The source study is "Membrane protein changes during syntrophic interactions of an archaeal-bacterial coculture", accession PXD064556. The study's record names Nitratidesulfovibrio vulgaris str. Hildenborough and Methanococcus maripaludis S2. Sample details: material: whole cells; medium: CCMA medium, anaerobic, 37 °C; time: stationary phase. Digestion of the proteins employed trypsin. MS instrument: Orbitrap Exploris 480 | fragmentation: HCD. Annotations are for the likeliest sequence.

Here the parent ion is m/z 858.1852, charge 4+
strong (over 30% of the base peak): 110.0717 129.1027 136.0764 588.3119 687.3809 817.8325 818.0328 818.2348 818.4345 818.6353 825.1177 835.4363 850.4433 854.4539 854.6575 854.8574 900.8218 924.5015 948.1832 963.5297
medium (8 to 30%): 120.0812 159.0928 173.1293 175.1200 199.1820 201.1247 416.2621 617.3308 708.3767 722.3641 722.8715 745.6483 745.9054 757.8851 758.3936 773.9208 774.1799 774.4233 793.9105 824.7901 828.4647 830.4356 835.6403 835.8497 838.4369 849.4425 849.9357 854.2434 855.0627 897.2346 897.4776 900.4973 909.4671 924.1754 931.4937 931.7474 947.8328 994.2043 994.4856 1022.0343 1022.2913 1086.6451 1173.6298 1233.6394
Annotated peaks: immonium Y (136.0764); y1 (175.1200); a2 (199.1820); y4 (416.2621); y6 (588.3119); y7 (687.3809); y8 (850.4433); y9 (963.5297)
Proposed sequence: IIEEQIQSYEQRVEM[Oxidation]SETGTVLYVGDGIAR (0.60)
Observed mass: 3428.712 Da